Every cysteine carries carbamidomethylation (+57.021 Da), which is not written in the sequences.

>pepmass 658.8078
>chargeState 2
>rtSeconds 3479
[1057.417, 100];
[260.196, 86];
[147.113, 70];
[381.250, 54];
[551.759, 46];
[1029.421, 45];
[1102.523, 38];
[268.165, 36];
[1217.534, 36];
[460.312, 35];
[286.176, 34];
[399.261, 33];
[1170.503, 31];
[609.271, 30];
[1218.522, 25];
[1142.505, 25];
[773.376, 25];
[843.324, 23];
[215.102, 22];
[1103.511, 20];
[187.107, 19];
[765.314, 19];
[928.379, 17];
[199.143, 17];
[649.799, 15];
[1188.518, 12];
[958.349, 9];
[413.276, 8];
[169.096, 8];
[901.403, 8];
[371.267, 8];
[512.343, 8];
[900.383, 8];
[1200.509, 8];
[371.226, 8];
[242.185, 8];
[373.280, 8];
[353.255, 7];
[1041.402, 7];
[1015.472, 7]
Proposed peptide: no confident match
Measured neutral mass: 1315.601 Da

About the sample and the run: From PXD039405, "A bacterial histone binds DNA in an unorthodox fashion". Conditions of this sample: organism: Bdellovibrio bacteriovorus; material: cells; extract: whole cell extract; method: Q Exactive, HCD, 120 min gradient. Cleavage enzyme: trypsin. Precursors were fragmented using HCD.